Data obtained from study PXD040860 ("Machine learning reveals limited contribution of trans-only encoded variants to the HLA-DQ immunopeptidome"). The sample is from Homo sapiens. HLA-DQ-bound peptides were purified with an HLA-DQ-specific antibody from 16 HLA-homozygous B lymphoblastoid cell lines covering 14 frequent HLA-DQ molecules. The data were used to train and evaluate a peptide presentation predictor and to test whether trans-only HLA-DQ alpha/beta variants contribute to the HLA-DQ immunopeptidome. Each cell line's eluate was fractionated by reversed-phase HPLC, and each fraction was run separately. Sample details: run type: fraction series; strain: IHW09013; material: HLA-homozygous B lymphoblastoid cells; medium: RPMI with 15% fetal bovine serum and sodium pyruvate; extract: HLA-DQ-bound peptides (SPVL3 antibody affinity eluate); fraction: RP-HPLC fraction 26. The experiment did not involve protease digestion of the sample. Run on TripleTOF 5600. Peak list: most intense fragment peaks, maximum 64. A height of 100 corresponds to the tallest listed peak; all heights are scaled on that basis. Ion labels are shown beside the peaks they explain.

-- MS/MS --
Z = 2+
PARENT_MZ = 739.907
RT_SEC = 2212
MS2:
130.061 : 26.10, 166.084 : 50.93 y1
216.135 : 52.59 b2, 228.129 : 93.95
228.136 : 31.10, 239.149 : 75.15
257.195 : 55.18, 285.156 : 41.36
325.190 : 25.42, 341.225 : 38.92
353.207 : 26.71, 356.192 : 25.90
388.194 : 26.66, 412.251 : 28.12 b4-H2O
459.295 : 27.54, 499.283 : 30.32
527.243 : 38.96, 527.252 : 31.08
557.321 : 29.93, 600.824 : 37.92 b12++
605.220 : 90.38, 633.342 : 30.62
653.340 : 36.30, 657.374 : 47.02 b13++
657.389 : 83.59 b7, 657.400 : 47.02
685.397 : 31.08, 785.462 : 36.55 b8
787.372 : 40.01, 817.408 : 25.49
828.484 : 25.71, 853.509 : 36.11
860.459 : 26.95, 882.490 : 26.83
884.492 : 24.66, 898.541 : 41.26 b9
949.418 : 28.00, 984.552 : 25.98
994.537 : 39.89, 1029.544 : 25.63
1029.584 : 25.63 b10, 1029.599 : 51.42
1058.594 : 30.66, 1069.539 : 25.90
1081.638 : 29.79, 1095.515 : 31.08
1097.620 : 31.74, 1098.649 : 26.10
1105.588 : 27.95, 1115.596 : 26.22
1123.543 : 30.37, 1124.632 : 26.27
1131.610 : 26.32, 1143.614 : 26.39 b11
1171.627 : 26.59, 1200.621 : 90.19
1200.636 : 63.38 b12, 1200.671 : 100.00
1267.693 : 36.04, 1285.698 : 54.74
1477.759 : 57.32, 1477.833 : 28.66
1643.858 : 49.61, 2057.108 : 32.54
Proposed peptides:
1) SKTLGAVQIMNGLF, 99%
Mods: none | Chemical formula: C66H111N17O19S | Calculated mass: 1477.7963 Da | Matched intensity: 20% | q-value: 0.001 | Protein match: B-lymphocyte antigen CD20 (MS4A1, P11836) | Protein positions: 49-62 | Protein's organism: Homo sapiens | Order not fixed by the main ion series: S1-K2, T3-V7